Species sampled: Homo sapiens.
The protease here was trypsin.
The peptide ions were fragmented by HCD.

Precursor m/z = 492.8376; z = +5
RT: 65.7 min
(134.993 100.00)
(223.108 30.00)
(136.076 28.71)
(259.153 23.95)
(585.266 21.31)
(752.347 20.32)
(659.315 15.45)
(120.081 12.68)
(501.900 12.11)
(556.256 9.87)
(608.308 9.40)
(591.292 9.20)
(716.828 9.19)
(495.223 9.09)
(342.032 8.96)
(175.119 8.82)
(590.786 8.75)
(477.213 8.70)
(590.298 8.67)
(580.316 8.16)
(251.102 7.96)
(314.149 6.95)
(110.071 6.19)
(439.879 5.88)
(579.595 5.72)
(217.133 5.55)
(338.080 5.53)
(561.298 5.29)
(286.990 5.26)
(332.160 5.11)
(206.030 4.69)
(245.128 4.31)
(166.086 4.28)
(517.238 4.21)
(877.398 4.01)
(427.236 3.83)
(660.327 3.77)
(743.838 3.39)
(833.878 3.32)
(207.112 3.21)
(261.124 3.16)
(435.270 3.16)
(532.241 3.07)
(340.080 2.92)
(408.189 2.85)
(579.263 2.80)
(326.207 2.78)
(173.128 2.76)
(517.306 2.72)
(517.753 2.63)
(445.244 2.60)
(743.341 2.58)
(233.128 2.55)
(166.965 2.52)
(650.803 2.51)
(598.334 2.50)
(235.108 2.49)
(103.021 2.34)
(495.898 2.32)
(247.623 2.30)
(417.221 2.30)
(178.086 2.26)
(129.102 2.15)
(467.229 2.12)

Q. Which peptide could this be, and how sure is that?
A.
  YPFSIVSYADHFYHTDWRR (confident, 99%)

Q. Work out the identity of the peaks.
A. SY-CO internal (223.108), imm Y (136.076), y3^2+ (259.153), y13^3+ (585.266), y11^2+ (752.347), y9^2+ (659.315), imm F (120.081), y11^3+ (501.900), y12^3+ (556.256), b5 (608.308), y8^2+ 13C (591.292), y10^2+ (716.828), b4 (495.223), y1 (175.119), y8^2+ (590.786), b4-H2O (477.213), b5-H2O (590.298), a5 (580.316), SY internal (251.102), PFS-H2O internal (314.149), imm H (110.071), y9^3+ (439.879), PFS internal (332.160), y5^3+ (245.128), y13^2+ (877.398), y11-NH3^2+ (743.838), y12^2+ (833.878), FS-CO internal (207.112), b2 (261.124), b3 (408.189), PFSI internal (445.244), y11-H2O^2+ (743.341), a2 (233.128), y9-NH3^2+ (650.803), FS internal (235.108), a4 (467.229)